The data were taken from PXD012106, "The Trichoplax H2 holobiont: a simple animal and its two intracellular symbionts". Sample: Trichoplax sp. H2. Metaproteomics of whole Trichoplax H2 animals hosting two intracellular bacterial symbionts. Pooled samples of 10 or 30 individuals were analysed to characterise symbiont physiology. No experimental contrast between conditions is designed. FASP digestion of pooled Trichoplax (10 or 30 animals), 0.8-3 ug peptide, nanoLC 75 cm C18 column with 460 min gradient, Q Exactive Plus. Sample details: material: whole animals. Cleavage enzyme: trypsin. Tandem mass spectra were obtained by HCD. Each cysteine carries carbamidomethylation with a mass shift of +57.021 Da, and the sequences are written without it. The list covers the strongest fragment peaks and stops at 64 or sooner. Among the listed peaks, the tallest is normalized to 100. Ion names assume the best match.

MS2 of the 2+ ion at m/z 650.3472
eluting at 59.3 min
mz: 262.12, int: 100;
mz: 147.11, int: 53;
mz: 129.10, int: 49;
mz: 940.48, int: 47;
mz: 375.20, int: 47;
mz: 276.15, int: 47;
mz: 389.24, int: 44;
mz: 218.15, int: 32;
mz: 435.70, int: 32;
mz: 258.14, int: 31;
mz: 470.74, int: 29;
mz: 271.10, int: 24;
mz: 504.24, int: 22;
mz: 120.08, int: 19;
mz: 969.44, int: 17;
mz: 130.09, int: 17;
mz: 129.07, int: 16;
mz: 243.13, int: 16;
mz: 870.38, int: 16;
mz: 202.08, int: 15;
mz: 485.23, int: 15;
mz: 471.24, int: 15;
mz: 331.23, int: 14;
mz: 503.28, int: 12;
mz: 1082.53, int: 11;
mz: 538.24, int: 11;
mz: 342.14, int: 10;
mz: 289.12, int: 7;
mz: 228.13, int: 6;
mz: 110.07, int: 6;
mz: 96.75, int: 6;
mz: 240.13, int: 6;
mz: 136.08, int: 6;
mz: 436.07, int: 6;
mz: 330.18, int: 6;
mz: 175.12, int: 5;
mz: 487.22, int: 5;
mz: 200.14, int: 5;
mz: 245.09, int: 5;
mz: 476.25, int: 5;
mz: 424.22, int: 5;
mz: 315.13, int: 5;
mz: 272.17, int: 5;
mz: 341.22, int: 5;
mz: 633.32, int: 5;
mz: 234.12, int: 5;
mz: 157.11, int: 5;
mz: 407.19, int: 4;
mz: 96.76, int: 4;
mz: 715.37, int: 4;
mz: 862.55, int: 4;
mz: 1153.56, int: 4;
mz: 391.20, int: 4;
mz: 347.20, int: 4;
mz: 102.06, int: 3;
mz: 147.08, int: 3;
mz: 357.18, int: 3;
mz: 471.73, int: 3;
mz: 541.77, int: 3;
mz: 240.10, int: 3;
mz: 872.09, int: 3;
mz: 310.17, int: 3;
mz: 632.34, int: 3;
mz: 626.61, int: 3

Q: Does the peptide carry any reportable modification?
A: The answer is no.

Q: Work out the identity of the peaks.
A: 147.11 = y1 +K, 218.15 = y2 +A, 331.23 = y3 +I, 538.24 = b4, 407.19 = b6^2 +FQ, 870.38 = b7 +G, 435.70 = b7^2, 969.44 = b8 +V, 485.23 = b8^2, 1082.53 = b9 +I, 541.77 = b9^2, 1153.56 = b10 +A, 129.10 = y1-18, 130.09 = y1-17, 200.14 = y2-18, 276.15 = b2-18, 341.22 = internal GVIA, 102.06 = Imm-E, 110.07 = Imm-H, 120.08 = Imm-F

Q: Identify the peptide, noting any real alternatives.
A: RHEDFQGVIAK
Assignment confidence: strong